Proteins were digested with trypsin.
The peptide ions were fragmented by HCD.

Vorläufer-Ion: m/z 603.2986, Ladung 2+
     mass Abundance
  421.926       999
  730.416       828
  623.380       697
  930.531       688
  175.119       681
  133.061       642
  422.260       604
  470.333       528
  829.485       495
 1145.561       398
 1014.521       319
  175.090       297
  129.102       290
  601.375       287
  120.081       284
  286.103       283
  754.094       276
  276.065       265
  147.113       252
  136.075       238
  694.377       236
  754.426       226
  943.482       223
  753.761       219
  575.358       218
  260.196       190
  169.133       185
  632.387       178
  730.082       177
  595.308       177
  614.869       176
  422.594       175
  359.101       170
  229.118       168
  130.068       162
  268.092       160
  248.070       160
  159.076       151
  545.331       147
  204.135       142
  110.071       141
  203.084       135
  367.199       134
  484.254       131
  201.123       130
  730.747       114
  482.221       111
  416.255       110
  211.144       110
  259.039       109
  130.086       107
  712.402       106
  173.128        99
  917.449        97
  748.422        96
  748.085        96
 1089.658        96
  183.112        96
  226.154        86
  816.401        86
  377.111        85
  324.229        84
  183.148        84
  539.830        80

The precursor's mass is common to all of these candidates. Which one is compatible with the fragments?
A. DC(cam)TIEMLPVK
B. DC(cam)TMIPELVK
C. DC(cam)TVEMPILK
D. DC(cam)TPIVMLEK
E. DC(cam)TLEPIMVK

Choose C, DC(cam)TVEMPILK. Count the b and y ions that match: 5 for A, 5 for B, 9 for C, 5 for D and 5 for E.

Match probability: 99%
Fragment assignments: 147.113 y1, 260.196 y2, 470.333 y4, 601.375 y5, 730.416 y6, 829.485 y7, 930.531 y8, 276.065 b2, 377.111 b3, 129.102 y1-18, 130.086 y1-17, 712.402 y6-18, 359.101 b3-18, 248.070 a2, 324.229 int. PIL